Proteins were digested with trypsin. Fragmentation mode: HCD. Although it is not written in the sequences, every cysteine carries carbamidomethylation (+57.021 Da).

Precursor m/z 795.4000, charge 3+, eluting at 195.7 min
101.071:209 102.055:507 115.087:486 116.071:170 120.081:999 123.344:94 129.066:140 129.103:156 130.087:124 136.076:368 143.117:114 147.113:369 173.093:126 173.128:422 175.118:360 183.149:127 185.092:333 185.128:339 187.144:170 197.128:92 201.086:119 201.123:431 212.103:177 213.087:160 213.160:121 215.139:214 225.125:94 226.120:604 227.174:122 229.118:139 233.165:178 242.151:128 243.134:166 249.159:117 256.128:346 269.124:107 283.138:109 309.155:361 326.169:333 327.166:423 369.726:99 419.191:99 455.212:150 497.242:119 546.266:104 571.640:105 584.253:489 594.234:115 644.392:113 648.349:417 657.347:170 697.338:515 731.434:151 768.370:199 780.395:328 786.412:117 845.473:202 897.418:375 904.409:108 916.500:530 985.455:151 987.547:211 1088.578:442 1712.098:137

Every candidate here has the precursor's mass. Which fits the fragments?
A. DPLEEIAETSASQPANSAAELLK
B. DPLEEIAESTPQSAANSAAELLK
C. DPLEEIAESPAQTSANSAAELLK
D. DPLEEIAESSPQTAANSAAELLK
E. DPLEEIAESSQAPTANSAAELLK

Answer: D, DPLEEIAESSPQTAANSAAELLK. Matched b and y ions by option: 13 for A, 14 for B, 13 for C, 16 for D and 14 for E.

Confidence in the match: 0.99
Peak labels:
916.500	y9
697.338	b6
102.055	imm E
584.253	b5
1088.578	y11
327.166	int(PQT)
648.349	y13-H2O 2+
897.418	b8
147.113	y1
309.155	int(PQT-H2O)
185.092	a2
326.169	b3
987.547	y10
101.071	imm Q
845.473	y8
768.370	b7
657.347	y13 2+
187.144	y3 2+
213.087	b2
129.103	y1-H2O
731.434	y7
455.212	b4
130.087	y1-NH3
644.392	y6